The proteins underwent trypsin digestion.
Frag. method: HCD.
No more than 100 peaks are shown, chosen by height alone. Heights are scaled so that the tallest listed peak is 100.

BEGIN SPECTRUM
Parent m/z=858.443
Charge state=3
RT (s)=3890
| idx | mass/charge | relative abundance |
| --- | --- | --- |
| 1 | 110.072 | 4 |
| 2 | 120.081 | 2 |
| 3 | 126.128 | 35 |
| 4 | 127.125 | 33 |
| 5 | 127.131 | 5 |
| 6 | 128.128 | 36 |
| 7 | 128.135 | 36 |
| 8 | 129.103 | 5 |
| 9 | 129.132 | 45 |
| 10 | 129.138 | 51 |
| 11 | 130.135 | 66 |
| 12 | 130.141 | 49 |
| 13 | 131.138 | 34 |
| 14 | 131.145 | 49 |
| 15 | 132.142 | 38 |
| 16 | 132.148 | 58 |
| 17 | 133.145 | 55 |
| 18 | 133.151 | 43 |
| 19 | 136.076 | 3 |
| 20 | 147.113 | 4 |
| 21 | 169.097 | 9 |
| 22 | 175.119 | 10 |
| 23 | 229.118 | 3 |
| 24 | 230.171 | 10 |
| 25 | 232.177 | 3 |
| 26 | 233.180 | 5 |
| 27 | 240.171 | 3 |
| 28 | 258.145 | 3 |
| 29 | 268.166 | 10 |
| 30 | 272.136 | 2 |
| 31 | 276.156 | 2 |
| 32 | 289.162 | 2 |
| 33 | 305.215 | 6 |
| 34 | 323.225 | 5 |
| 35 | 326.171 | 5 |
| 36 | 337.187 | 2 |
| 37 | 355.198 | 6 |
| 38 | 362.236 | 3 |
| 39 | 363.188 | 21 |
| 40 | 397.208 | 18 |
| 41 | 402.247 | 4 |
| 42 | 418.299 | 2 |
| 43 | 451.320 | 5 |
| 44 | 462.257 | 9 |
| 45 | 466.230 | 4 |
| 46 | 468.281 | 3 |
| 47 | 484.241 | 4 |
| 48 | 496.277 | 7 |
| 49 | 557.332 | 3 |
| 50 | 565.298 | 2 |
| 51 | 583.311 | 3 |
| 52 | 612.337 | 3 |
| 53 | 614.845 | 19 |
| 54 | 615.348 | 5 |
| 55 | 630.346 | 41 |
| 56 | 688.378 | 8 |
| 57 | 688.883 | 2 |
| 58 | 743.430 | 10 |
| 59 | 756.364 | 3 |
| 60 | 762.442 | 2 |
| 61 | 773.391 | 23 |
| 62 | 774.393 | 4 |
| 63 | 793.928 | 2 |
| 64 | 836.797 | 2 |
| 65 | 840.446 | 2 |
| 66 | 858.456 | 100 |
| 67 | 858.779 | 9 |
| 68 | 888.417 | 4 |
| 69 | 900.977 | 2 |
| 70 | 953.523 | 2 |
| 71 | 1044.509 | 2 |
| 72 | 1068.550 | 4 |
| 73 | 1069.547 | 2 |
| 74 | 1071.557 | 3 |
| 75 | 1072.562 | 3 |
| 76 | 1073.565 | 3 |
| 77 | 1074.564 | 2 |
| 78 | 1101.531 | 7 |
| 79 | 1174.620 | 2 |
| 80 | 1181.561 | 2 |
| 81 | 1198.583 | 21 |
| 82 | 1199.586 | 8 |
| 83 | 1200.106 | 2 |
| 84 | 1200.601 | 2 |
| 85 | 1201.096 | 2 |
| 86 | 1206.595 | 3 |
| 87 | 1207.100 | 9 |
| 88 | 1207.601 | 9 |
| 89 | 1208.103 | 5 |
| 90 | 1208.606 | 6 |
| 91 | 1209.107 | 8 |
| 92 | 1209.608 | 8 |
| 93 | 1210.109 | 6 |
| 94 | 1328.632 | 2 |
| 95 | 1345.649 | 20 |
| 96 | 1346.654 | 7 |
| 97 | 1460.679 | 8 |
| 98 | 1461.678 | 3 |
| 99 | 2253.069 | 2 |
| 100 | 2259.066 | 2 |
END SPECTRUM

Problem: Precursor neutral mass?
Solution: Neutral mass: 2572.307 Da; formula: (m/z − 1.00728) × 3.

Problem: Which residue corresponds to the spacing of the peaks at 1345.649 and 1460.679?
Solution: The interval measures 115.030 and matches aspartate (D), residue mass 115.027.

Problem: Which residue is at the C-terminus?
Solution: Arginine, symbol R.

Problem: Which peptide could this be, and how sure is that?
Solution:
1) (tmtpro)-GFGK(tmtpro)DDFPGGVDNQELNR, probability 90%

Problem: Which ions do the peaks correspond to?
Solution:
120.081: F immonium
126.128: reporter ion
127.125: reporter ion
127.131: reporter ion
128.128: reporter ion
128.135: reporter ion
129.132: reporter ion
129.138: reporter ion
130.135: reporter ion
130.141: reporter ion
131.138: reporter ion
131.145: reporter ion
132.142: reporter ion
132.148: reporter ion
133.145: reporter ion
133.151: reporter ion
175.119: y1
272.136: y2-NH3
289.162: y2
305.215: cleaved tag
362.236: b1
402.247: y3
557.332: b5++
614.845: b6++
615.348: b6++ M+1
688.378: b7++
688.883: b7++ M+1
756.364: y6-NH3
773.391: y6
774.393: y6 M+1
793.928: b10++
888.417: y7
900.977: b12++
1044.509: y9
1101.531: y10
1181.561: y11-NH3
1198.583: y11
1199.586: y11 M+1
1200.106: b17++
1200.601: b17++ M+1
1201.096: b17++ M+2
1328.632: y12-NH3
1345.649: y12
1346.654: y12 M+1
1460.679: y13
1461.678: y13 M+1

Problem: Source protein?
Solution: Chromodomain-helicase-DNA-binding protein 7 (CHD7, Q9P2D1, Homo sapiens), residues 614 to 631.